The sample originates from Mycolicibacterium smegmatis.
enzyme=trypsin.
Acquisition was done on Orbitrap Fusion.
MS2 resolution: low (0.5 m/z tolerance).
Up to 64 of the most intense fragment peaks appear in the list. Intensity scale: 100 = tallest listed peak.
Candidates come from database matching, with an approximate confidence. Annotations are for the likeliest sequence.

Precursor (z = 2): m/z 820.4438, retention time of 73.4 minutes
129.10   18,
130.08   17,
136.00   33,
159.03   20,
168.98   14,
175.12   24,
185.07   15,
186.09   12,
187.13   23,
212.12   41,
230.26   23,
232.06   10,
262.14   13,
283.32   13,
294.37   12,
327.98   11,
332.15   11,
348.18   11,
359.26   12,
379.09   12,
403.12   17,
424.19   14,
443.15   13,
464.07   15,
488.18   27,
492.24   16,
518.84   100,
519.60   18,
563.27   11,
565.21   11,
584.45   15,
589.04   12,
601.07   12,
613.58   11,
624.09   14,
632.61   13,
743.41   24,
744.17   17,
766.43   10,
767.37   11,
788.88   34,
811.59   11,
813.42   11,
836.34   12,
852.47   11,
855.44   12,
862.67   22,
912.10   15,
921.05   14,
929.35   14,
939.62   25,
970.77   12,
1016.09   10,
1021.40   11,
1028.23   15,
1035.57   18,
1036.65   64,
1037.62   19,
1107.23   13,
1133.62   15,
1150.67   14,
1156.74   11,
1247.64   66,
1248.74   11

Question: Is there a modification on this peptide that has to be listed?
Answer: Modifications to report: none.

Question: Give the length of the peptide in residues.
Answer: Length: 16 residues.

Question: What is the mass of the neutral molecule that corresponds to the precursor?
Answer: First m/z − 1.00728, then × 2: 1638.873 Da.

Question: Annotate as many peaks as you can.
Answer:
y10²⁺: 518.84
y12: 1247.64
y10: 1036.65
b3-H2O: 212.12
imm. Y: 136.00
y9: 939.62
y7: 743.41
y1: 175.12
b3: 230.26
y10 M+1: 1037.62
b2: 129.10
y3: 403.12
y11-NH3: 1133.62
y11: 1150.67
p-H2O²⁺: 811.59
y12 M+1: 1248.74

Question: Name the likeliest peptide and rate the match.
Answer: GATYPNPPVGAVILDR (confident, 99%)

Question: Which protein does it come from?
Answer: Riboflavin biosynthesis protein RibD (ribD, I7FD80), residues 21 to 36.

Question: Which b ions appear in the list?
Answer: b2 and b3.

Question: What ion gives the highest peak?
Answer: The peak at m/z 518.84 belongs to y10²⁺, i.e. the last 10 residues (PPVGAVILDR), charge 2+.